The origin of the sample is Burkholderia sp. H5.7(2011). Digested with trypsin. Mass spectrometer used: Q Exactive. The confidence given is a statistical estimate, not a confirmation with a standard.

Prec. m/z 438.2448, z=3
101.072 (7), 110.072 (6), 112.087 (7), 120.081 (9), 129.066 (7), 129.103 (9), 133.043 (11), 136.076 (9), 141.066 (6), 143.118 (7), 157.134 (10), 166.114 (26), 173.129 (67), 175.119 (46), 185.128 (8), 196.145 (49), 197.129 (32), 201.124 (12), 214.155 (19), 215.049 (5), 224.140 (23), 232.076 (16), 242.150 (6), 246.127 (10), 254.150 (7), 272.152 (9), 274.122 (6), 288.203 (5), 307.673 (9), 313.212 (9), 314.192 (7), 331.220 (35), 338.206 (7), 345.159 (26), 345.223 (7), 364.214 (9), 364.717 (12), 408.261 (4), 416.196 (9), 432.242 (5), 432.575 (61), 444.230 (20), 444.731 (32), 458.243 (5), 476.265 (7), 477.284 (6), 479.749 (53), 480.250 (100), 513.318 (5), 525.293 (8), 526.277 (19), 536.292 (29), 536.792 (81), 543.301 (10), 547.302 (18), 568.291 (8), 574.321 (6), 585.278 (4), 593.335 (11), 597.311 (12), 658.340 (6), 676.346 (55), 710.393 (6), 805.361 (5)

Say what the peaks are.
175.12 y1; 331.22 y2; 166.11 y2++; 543.30 y4; 272.15 y4++; 307.67 y5++; 364.21 y6++; 444.23 y7++; 479.75 y8++; 536.29 y9++; 242.15 b2; 313.21 y2-H2O; 314.19 y2-NH3; 525.29 y4-H2O; 526.28 y4-NH3; 597.31 y5-NH3; 710.39 y6-NH3; 224.14 b2-H2O; 338.21 b3-NH3; 408.26 b4-H2O; 568.29 b5-H2O; 101.07 a1; 214.16 a2; 432.24 p-H2O+++; 345.16 int(IAC(+57.02)); 416.20 int(AC(+57.02)LA); 458.24 int(LIAC(+57.02)); 112.09 imm R-NH3; 133.04 imm C(cam)

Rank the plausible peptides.
QLIAC(+57.02)LAPDRR
P(correct): 99%

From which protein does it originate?
Membrane protein (VL15_26790, A0A0J5WMJ2, Burkholderia cepacia), residues 194 to 204; it is shared, with other genes numbering 6.

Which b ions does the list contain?
b2.

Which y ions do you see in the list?
y1, y2, y4, y5, y6, y7, y8 and y9.